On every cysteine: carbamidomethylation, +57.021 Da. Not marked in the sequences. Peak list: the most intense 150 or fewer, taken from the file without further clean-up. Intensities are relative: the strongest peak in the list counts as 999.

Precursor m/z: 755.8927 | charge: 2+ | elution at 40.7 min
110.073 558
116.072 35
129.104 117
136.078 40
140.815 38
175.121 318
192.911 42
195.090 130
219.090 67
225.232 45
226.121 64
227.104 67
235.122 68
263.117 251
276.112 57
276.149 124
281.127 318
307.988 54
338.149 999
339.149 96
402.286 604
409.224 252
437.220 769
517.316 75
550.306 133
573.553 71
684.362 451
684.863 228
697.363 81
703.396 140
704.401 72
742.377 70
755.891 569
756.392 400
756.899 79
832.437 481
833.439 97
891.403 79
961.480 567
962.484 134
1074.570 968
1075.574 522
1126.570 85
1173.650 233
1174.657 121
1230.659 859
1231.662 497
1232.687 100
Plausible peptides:
1. (ac)-THGVLEEWDVKR, probability 99%
Mods: acetylation on the N-terminus; Theoretical neutral mass: 1509.7576 Da; Species: Homo sapiens; Residues the ladder does not order: V10-K11
Fragment assignments:
- 110.073: imm H
- 116.072: a1
- 175.121: y1
- 195.090: int. HG
- 263.117: b2-H2O
- 281.127: b2
- 338.149: b3
- 339.149: b3+i
- 402.286: y3
- 409.224: a4
- 437.220: b4
- 517.316: y4
- 550.306: b5
- 684.362: y11^2
- 684.863: y11^2+i
- 703.396: y5
- 704.401: y5+i
- 755.891: p^2
- 756.392: p^2+i
- 756.899: p^2+2i
- 832.437: y6
- 833.439: y6+i
- 961.480: y7
- 962.484: y7+i
- 1074.570: y8
- 1075.574: y8+i
- 1173.650: y9
- 1174.657: y9+i
- 1230.659: y10
- 1231.662: y10+i

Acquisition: The sample was obtained from Homo sapiens. Peptides were fragmented with HCD.